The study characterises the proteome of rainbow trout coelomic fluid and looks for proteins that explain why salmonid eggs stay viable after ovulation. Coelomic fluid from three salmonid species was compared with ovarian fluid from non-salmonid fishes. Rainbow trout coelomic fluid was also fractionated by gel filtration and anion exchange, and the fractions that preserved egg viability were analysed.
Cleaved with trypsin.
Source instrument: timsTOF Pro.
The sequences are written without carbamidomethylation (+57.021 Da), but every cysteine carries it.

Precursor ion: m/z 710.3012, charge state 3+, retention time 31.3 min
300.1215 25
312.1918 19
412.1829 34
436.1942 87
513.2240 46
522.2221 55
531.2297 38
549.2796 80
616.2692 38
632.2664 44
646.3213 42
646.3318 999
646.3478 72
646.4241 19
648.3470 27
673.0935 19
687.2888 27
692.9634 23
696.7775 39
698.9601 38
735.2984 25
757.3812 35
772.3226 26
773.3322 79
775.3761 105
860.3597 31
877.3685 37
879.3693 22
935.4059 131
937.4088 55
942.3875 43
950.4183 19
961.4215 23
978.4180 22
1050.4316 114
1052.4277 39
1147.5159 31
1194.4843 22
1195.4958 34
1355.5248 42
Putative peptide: EDGKWSSSTTDCEPITCR, 99%
Modifications: only the fixed ones; Calculated mass: 2127.8837 Da; Mass error: -0.9 ppm; Backbone bonds with an ion: 9 of 17; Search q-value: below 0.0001; Precursor neutral mass: 2127.882 Da
Labelled peaks:
300.1215 25 b5-NH3²⁺
312.1918 19 PIT internal
412.1829 34 b4-H2O
436.1942 87 y3
513.2240 46 ?
522.2221 55 ?
531.2297 38 b10-H2O²⁺
549.2796 80 y4
616.2692 38 b5
632.2664 44 ?
646.3213 42 ?
646.3318 999 y5
646.3478 72 ?
646.4241 19 ?
648.3470 27 ?
673.0935 19 ?
687.2888 27 ?
692.9634 23 ?
696.7775 39 ?
698.9601 38 ?
735.2984 25 ?
757.3812 35 ?
772.3226 26 b7-H2O
773.3322 79 ?
775.3761 105 y6
860.3597 31 ?
877.3685 37 b8
879.3693 22 ?
935.4059 131 y7
937.4088 55 ?
942.3875 43 ?
950.4183 19 a9
961.4215 23 ?
978.4180 22 b9
1050.4316 114 y8
1052.4277 39 ?
1147.5159 31 ?
1194.4843 22 b11
1195.4958 34 ?
1355.5248 42 ?